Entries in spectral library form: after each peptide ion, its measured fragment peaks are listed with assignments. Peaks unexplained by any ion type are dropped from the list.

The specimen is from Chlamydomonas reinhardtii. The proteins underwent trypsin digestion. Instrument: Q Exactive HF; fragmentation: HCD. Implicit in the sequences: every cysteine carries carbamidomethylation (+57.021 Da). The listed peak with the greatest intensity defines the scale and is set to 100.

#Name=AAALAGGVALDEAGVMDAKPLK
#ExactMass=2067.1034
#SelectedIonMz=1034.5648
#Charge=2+
ProductMz, RelativeIntensity, Ion
143.081, 31, b2
147.113, 22, y1
214.118, 100, b3
228.133, 9, internal-GVA
242.150, 8, internal-LAG
256.165, 21, internal-AAL
285.156, 28, internal-AGGV
299.208, 25, a4
315.165, 8, internal-DAK
327.203, 26, b4
357.250, 43, y3
485.341, 11, y4
512.284, 14, b7
556.386, 15, y5
611.353, 8, b8
958.549, 12, y9
1029.574, 9, y10
1273.640, 20, y12
1457.766, 17, y14
1670.879, 10, y17
1741.907, 11, y18
$$$$
Chance of being right: 99%

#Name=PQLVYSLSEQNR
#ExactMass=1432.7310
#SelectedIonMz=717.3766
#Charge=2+
ProductMz, RelativeIntensity, Ion
101.072, 19, imm. Q
102.055, 12, imm. E
136.076, 22, imm. Y
158.092, 12, y1-NH3
175.119, 50, y1
198.124, 22, a2
226.118, 100, b2
339.203, 40, b3
417.219, 9, y3
633.298, 9, y5
833.416, 15, y7
996.477, 28, y8
1095.542, 15, y9
1208.631, 12, y10
$$$$
Chance of being right: 99%

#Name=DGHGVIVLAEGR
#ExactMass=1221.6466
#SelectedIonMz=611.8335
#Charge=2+
ProductMz, RelativeIntensity, Ion
86.097, 94, imm. L/I
110.071, 100, imm. H
112.087, 7, imm. R-NH3
167.093, 7, internal-GH-CO
173.092, 7, internal-AE-CO
175.119, 16, y1
195.088, 17, internal-GH
201.087, 7, internal-AE
215.114, 12, y2-NH3
232.140, 13, y2
252.107, 8, internal-GHG
310.113, 15, b3
367.137, 18, b4
545.304, 8, y5
644.368, 11, y6
757.455, 19, y7
913.538, 13, y9
$$$$
Chance of being right: 99%

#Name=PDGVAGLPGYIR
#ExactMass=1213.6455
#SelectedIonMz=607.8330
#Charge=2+
ProductMz, RelativeIntensity, Ion
86.097, 55, imm. L/I
112.087, 10, imm. R-NH3
136.076, 26, imm. Y
155.081, 21, internal-PG
158.093, 12, y1-NH3
175.119, 56, y1
185.092, 43, a2
213.086, 63, b2
270.108, 100, b3
318.144, 32, internal-PGY
588.314, 27, y5-NH3
605.338, 35, y5
718.417, 9, y6
775.441, 24, y7
846.482, 47, y8
1002.568, 15, y10
$$$$
Chance of being right: 99%